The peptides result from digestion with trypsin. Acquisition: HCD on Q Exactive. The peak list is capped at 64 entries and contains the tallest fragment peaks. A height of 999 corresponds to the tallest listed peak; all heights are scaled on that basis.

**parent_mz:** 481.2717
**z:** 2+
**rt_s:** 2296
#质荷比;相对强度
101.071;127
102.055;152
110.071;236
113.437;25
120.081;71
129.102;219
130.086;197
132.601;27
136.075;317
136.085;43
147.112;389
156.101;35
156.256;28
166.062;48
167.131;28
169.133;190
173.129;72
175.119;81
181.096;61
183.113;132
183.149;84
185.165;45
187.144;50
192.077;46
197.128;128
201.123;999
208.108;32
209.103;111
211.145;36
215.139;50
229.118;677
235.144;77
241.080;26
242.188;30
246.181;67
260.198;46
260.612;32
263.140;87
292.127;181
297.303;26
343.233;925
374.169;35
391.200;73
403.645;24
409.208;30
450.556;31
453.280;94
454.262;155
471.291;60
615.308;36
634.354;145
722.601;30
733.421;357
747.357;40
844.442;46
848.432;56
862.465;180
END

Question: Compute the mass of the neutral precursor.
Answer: Neutral mass: 960.529 Da; formula: (m/z − 1.00728) × 2.

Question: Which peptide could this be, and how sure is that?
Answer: VEVYQPVK, probability 99%

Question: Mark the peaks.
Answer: {"147.112": "y1", "246.181": "y2", "343.233": "y3", "471.291": "y4", "634.354": "y5", "733.421": "y6", "862.465": "y7", "229.118": "b2", "129.102": "y1-H2O", "130.086": "y1-NH3", "453.280": "y4-H2O", "454.262": "y4-NH3", "201.123": "a2", "169.133": "int PV-CO", "197.128": "int PV", "235.144": "int VY-CO", "263.140": "int VY", "292.127": "int YQ", "391.200": "int VYQ", "101.071": "imm. Q", "102.055": "imm. E", "136.075": "imm. Y"}

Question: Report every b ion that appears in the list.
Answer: b2.